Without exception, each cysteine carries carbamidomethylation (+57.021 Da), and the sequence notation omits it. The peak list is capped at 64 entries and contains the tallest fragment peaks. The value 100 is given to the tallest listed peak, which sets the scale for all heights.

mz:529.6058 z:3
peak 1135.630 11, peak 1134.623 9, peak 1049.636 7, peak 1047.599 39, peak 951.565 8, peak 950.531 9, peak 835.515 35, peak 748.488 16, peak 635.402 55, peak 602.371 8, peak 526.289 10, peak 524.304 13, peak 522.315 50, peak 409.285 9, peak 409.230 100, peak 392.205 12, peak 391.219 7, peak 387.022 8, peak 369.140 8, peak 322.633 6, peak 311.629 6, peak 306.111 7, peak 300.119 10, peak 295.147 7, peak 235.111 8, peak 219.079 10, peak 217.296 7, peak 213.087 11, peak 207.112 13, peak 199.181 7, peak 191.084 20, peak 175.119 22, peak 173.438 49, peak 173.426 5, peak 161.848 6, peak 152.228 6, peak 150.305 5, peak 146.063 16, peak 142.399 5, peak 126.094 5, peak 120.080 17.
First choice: MSSFSPDSLLLPHR (high)
PTMs: none; Precursor error: +2.1 ppm; Intensity explained: 71%
Peak assignments:
120.080	Imm-F
175.119	y1
191.084	a2
213.087	int PD
219.079	b2
295.147	y2-NH3
300.119	int SPD
306.111	b3
391.219	y3-H2O
392.205	y3-NH3
409.230	y3
522.315	y4
524.304	y9++
526.289	int PDSLL
635.402	y5
748.488	y6
835.515	y7
950.531	y8
1047.599	y9
1134.623	y10
1135.630	y10 isotope

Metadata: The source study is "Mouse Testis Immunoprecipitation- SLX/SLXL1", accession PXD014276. Sample organism: Mus musculus. Digestion of the proteins employed trypsin. Peptides were fragmented with HCD.